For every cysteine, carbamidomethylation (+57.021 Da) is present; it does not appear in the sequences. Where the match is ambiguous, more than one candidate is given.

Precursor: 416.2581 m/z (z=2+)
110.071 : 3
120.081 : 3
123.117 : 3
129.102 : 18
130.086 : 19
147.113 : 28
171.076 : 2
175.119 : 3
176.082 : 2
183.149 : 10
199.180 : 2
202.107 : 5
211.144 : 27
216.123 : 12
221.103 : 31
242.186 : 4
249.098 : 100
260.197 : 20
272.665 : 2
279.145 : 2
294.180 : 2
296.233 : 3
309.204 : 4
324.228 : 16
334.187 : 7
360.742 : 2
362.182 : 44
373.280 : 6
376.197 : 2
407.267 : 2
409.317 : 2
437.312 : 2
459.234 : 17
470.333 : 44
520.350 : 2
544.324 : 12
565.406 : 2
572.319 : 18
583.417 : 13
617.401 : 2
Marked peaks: 147.113 is y(1) +K, 260.197 is y(2) +I, 373.280 is y(3) +L, 470.333 is y(4) +P, 583.417 is y(5) +L, 360.742 is y(6)²⁺ +H, 249.098 is b(2) +(pyro)-QH, 362.182 is b(3) +L, 459.234 is b(4) +P, 572.319 is b(5) +L, 129.102 is y(1)-H2O, 130.086 is y(1)-NH3, 242.186 is y(2)-H2O, 221.103 is a(2), 334.187 is a(3), 544.324 is a(5), 183.149 is internal-LP-CO, 211.144 is internal-LP, 324.228 is internal-LPL, 437.312 is internal-LPLI, 110.071 is imm(H)
Sequence: (pyro)-QHLPLIK (prob. 99%)
PTMs: cyclisation to pyroglutamate on the N-terminus
Chemical formula: C40H66N10O9
Mass error: +0.3 ppm
Explained intensity: 89%
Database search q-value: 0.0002
Species: Homo sapiens
Measured neutral mass: 830.502 Da

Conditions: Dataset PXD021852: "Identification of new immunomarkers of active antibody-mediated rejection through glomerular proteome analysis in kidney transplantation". Taxonomy: Homo sapiens. Conditions of this sample: material: laser-microdissected glomeruli from FFPE kidney allograft biopsy. Proteolysis was carried out with trypsin. The instrument used was Orbitrap Fusion Lumos.